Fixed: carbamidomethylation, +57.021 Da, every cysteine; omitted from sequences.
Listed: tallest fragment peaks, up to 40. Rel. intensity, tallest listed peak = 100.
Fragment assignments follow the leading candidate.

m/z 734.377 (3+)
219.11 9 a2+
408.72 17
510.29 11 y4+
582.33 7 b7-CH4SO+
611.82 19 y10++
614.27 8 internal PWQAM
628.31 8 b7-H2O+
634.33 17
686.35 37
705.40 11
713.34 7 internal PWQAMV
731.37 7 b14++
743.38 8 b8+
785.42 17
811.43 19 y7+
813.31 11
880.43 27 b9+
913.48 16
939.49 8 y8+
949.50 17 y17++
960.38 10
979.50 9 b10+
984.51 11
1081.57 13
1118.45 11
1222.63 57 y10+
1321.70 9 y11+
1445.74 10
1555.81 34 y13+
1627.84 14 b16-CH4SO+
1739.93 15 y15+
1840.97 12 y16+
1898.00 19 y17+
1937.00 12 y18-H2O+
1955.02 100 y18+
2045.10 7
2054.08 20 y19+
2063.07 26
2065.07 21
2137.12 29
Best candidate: M[Oxidation]VGGTLAPHVPWQAMVYLSK
Certainty: high, 99%
Next best: -
Mods: oxidation on M1
Molecular formula: C101H157N25O26S2
Calculated monoisotopic mass: 2200.1173 Da
Explained intensity: 63%
Bonds covered: 13 of 19
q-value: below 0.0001
Neutral mass: 2200.109 Da
Residues whose order the peaks leave open: L6-A7, P11-W12, M15-V16, Y17-K20

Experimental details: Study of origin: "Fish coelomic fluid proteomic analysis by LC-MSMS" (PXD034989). Proteins were digested with trypsin. Spectra were acquired on timsTOF Pro.